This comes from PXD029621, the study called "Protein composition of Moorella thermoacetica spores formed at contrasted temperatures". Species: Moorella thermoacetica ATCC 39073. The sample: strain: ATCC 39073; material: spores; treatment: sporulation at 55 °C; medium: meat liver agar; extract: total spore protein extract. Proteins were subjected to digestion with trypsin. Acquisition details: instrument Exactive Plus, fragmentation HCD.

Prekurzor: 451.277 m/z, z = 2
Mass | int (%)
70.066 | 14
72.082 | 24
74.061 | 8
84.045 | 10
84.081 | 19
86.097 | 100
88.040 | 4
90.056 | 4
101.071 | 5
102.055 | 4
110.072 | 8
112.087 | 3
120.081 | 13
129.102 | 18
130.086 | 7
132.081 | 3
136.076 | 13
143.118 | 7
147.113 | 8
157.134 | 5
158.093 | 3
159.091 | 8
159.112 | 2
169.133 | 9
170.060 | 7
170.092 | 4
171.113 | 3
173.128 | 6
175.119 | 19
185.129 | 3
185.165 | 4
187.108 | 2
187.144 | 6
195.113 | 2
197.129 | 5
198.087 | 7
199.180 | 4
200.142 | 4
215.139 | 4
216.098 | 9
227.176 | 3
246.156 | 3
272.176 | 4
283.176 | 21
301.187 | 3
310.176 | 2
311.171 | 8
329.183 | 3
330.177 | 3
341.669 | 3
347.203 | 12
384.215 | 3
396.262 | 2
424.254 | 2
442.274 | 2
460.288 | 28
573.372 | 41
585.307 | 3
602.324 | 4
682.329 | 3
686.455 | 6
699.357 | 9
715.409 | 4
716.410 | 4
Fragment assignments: {"86.10": "imm(L/I)", "573.37": "y5", "460.29": "y4", "175.12": "y1", "347.20": "y3", "216.10": "b3", "311.17": "b4-H2O", "74.06": "imm(T)", "198.09": "b3-H2O", "187.14": "internal TI-CO", "686.46": "y6", "197.13": "internal TI-H2O", "199.18": "internal IL-CO", "215.14": "internal TI", "246.16": "y2", "158.09": "y1-NH3", "330.18": "y3-NH3", "329.18": "b4", "112.09": "imm(R-NH3)", "227.18": "internal IL", "301.19": "a4", "424.25": "b5-H2O", "442.27": "y4-H2O"}
Possible identities:
* GGTILLTAR (99%)
Modified residues: none | Explained intensity: 50% | Bond coverage: 6 of 8 | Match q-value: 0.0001 | Observed mass: 900.539 Da | Order not shown by the fragments: G1-T3